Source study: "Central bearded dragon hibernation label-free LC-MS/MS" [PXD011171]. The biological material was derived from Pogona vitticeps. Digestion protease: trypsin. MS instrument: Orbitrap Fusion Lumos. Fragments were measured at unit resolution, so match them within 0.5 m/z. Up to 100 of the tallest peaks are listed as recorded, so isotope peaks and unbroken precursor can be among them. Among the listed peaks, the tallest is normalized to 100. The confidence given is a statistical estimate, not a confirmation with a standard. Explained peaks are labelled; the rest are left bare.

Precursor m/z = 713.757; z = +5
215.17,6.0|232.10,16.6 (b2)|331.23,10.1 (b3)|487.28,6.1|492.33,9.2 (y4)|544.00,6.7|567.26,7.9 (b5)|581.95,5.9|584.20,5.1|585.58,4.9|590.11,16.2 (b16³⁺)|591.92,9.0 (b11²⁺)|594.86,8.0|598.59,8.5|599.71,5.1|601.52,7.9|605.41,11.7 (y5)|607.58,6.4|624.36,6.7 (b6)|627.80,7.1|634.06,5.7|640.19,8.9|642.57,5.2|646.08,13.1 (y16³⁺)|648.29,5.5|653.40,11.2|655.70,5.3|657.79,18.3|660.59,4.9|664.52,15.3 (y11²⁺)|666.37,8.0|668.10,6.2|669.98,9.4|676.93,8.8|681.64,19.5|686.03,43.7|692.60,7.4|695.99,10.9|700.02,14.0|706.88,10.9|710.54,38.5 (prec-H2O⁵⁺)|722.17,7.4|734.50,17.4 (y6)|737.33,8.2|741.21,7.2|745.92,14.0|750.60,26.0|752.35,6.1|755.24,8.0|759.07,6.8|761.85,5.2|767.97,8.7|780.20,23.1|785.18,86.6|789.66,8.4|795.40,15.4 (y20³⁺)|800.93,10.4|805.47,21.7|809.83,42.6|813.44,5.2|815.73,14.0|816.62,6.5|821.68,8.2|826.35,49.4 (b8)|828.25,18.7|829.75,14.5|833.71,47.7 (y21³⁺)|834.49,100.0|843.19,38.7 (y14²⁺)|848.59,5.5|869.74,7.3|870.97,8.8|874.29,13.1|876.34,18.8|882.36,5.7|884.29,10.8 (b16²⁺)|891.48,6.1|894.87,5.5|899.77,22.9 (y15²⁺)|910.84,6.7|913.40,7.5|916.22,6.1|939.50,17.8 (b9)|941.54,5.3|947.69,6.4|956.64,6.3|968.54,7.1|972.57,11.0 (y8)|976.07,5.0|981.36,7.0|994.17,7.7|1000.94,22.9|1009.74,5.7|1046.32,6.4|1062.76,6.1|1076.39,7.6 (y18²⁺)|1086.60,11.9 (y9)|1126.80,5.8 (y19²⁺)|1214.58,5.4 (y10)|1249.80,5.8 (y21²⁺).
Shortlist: {"AC(cam)VVHGSDLKDMTSEHLDEILKNHTEIVFAR": "99%"}
Modifications: carbamidomethylation on C2
Formula: C153H246N44O50S2
Calculated mass: 3563.7501 Da
Matched intensity: 32%
Bonds covered: 20 of 30
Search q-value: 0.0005
Protein's organism: Pogona vitticeps